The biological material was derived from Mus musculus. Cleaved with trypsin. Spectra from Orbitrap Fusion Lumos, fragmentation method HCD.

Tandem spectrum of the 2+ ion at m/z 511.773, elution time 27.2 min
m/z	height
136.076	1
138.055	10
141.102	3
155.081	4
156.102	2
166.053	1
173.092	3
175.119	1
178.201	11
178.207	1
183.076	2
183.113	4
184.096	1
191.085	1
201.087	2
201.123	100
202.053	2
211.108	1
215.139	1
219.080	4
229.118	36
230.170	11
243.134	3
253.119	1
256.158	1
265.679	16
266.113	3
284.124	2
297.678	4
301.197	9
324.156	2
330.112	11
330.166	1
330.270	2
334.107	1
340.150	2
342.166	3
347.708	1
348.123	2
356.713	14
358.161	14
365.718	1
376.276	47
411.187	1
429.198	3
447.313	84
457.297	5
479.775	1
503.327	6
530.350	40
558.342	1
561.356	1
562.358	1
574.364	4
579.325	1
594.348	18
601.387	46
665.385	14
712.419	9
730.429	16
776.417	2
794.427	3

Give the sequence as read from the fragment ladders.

From precursor m/z 511.773 and charge 2+, the neutral mass comes to 1021.531 Da.

y-ion series, C-terminus onward, starting at 19.018 (water plus a proton):
y1 376.276: +357.258 = K(+229.16)
y2 447.313: +71.037 = A
y3 594.348: +147.035 = M(+15.99)
y4 665.385: +71.037 = A
y5 794.427: +129.042 = E
Beyond the last y ion, up to the whole peptide (MH+): 228.11 = a mass that would fit D + L/I, or E + V, or M + P

b series | from N-terminus | start H+ (1.007):
b2 229.118: +228.111 = a mass that would fit D + L/I, or E + V, or M + P
b3 358.161: +129.043 = E
b4 429.198: +71.037 = A
From the last b ion to the whole peptide (MH+ - H2O): 575.33 = a stretch that the mass alone does not identify

Partial sequence: [228.111 Da]EAM[Oxidation]AK[TMT6plex].

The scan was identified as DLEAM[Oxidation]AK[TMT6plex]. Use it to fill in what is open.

- DL: calculated 228.111, observed 228.111
Whole peptide: calculated 1021.532 Da, measured 1021.531.

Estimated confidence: firm, 99%
Peak identities: 173.09 [int(EA-CO)], 183.08 [int(EA-H2O)], 191.09 [int(AM[Oxidation]-CO)], 201.09 [int(EA)], 201.12 [a2], 211.11 [b2-H2O], 215.14 [int(LE-CO)], 219.08 [int(AM[Oxidation])], 229.12 [b2], 230.17 [intact tag], 243.13 [int(LE)], 330.11 [int(EAM[Oxidation]-H2O)], 330.17 [a3], 340.15 [b3-H2O], 348.12 [int(EAM[Oxidation])], 358.16 [b3], 376.28 [y1], 411.19 [b4-H2O], 429.20 [b4], 447.31 [y2], 479.78 [prec-CH4SO++], 530.35 [y3-CH4SO], 594.35 [y3], 601.39 [y4-CH4SO], 665.39 [y4], 730.43 [y5-CH4SO], 776.42 [y5-H2O], 794.43 [y5]